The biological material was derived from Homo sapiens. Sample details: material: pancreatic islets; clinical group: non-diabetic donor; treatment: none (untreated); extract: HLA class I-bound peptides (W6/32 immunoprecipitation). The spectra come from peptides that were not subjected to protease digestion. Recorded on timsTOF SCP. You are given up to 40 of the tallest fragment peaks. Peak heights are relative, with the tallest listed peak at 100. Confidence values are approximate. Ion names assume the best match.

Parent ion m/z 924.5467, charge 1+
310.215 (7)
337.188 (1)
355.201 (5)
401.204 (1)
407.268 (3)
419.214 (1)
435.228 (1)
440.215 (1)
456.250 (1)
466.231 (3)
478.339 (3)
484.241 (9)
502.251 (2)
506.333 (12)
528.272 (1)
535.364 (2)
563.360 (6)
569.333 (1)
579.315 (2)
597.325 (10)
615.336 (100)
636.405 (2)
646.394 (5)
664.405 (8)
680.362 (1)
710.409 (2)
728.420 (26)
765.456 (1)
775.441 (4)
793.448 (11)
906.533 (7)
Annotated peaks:
y4+: 419.214
y6+: 615.336
y7+: 728.420
b3+: 310.215
b4+: 407.268
b5+: 506.333
b6+: 563.360
b7+: 664.405
b8+: 793.448
y4-H2O+: 401.204
y6-H2O+: 597.325
y7-H2O+: 710.409
b7-H2O+: 646.394
b8-H2O+: 775.441
a5+: 478.339
a6+: 535.364
a7+: 636.405
a8+: 765.456
precursor-H2O+: 906.533
internal PVGT: 355.201
internal PVGTE: 484.241
Proposed sequence: PVLPVGTEL, 99%
Explained intensity: 94%; Bond coverage: 7 of 8; Source protein: Serine/threonine-protein kinase WNK1 (WNK1, Q9H4A3); Location: 1760-1768; Organism: Homo sapiens